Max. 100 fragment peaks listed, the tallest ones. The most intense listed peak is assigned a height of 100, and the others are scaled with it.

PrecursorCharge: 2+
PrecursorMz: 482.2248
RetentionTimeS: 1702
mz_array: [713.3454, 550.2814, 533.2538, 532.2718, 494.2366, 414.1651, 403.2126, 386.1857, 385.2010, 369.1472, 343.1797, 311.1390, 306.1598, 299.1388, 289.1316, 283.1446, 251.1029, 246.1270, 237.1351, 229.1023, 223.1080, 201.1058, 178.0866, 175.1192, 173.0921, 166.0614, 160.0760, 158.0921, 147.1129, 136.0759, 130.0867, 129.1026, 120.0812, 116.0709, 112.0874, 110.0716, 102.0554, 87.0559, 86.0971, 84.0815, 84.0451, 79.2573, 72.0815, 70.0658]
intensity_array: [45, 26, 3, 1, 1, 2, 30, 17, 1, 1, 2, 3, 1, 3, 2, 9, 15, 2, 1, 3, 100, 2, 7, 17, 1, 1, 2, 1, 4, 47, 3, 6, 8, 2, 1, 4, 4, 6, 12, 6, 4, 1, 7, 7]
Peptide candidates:
  SYYFPMR (confidence 0.99)
PTMs: none
Elemental formula: C46H62N10O11S
Explained intensity: 81%
Bond coverage: 5 of 6
Observed mass: 962.435 Da
Residues the ladder does not order: S1-Y2
Fragment matches: {"70.0658": "immonium P", "112.0874": "immonium R-NH3", "120.0812": "immonium F", "136.0759": "immonium Y", "158.0921": "y1-NH3", "175.1192": "y1", "201.1058": "internal PM-CO", "223.1080": "a2", "229.1023": "internal PM", "251.1029": "b2", "283.1446": "internal YF-CO", "289.1316": "y2-NH3", "306.1598": "y2", "311.1390": "internal YF", "385.2010": "y3-H2O", "386.1857": "y3-NH3", "403.2126": "y3", "414.1651": "b3", "532.2718": "y4-H2O", "533.2538": "y4-NH3", "550.2814": "y4", "713.3454": "y5"}

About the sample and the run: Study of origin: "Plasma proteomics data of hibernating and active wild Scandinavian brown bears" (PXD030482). The analysed material came from Ursus arctos arctos. Sample details: material: blood plasma (EDTA); extract: 50K MWCO filter permeate. The proteins had been digested by trypsin. Mass spectrometer: Q Exactive HF. Fragmentation method: HCD.